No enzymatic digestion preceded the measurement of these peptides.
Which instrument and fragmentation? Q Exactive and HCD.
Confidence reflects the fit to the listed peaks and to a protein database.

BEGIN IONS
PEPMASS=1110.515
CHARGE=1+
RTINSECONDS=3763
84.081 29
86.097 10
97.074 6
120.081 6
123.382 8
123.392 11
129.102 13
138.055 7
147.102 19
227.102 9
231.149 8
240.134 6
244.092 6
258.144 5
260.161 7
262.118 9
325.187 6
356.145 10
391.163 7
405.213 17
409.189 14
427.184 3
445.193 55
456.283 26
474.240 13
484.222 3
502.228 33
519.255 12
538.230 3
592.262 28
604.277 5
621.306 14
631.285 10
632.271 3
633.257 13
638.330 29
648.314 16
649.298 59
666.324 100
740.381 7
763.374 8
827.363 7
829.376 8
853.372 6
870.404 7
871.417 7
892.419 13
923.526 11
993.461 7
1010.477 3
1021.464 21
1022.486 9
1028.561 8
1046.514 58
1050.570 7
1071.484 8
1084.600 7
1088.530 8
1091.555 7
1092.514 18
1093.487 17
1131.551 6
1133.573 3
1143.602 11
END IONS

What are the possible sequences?
KEFNFPEEA
Probability: 0.99

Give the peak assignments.
666.324,b5
649.298,b5-NH3
445.193,y4
502.228,b4-NH3
638.330,a5
84.081,imm K-NH3
592.262,y5
1021.464,b8
405.213,b3
1093.487,parent-NH3
648.314,b5-H2O
409.189,int FNF
892.419,b7
519.255,b4
356.145,int PEE
262.118,int FN
227.102,int PE
763.374,b6
993.461,a8
391.163,int EFN
853.372,y7
120.081,imm F
258.144,b2
538.230,int EFNF
427.184,y4-H2O

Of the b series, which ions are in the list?
b2, b3, b4, b5, b6, b7 and b8.